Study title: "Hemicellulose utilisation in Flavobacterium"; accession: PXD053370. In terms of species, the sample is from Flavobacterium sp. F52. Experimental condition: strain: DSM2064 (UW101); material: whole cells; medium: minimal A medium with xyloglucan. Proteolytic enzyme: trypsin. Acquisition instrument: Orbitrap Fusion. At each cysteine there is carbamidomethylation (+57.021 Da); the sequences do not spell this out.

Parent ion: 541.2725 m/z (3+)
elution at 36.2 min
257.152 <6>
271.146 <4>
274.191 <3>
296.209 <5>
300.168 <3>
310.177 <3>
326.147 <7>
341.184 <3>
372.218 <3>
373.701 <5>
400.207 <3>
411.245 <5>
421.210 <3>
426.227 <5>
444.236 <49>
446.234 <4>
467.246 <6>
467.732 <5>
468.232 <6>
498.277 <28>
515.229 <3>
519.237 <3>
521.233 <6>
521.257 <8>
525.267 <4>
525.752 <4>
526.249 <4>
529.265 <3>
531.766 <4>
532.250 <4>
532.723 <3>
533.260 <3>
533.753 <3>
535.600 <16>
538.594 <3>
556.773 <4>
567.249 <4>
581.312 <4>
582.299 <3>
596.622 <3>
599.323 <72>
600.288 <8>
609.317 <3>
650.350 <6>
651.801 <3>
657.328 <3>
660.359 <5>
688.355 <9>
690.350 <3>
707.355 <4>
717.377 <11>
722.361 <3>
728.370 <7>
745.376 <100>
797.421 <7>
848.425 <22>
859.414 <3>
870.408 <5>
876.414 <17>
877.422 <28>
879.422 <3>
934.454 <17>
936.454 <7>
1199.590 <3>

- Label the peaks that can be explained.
  271.15,b4 2+
274.19,y2
300.17,y5 2+
326.15,int(TSH)
373.70,y6 2+
411.25,y3
426.23,b3-H2O
444.24,b3
467.73,y8 2+
498.28,y4
535.60,p-NH3 3+
581.31,y5-H2O
582.30,y5-NH3
599.32,y5
660.36,a5
688.36,b5
717.38,a6
728.37,y6-H2O
745.38,b6
848.43,a7
859.41,y7-H2O
876.41,b7
877.42,y7
934.45,y8

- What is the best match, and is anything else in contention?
  * RWTPFGMFTSHVR [0.99]

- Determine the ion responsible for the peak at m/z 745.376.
  The m/z 745.376 peak is b6, meaning the first 6 residues (RWTPFG), charge 1+.